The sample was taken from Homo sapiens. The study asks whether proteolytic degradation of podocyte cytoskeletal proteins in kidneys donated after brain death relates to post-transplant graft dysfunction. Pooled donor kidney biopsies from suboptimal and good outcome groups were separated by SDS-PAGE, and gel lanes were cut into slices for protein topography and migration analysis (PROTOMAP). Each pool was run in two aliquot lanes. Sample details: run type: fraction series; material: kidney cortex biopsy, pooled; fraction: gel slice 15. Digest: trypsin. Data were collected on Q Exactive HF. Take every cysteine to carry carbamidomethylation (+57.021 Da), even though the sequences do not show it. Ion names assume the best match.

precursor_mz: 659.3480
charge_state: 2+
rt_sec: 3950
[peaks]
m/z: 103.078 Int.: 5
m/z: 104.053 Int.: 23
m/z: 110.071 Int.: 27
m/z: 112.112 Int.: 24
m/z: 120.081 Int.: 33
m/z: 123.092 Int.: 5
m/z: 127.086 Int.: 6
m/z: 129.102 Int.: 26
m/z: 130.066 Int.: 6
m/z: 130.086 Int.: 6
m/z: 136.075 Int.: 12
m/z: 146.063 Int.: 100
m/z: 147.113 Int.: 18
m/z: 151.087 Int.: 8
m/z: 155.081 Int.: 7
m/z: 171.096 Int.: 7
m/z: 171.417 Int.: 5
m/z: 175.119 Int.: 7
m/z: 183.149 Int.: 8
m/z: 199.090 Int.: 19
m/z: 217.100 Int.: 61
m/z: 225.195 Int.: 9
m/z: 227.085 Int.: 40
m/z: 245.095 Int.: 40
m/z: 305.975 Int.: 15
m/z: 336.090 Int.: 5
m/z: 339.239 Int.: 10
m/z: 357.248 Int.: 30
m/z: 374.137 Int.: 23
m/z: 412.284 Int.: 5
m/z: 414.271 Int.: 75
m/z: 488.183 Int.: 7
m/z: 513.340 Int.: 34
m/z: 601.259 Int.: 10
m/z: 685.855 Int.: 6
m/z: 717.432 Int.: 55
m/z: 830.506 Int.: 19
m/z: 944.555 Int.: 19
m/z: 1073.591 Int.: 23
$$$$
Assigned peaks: [(147.113, "y1 +K"), (357.248, "y3 +PL"), (414.271, "y4 +G"), (513.340, "y5 +V"), (717.432, "y7 +GF"), (830.506, "y8 +L"), (944.555, "y9 +N"), (1073.591, "y10 +E"), (245.095, "b2 +[+26.0157]-M[+15.9949]A"), (374.137, "b3 +E"), (488.183, "b4 +N"), (601.259, "b5 +L"), (129.102, "y1-H2O"), (130.086, "y1-NH3"), (339.239, "y3-H2O"), (227.085, "b2-H2O"), (146.063, "a1"), (217.100, "a2"), (127.086, "int. GP-CO"), (155.081, "int. GP"), (104.053, "M immonium"), (120.081, "F immonium")]
Call: [+26.0157]-M[+15.9949]AENLGFVGPLK [80%] / anything else [20%]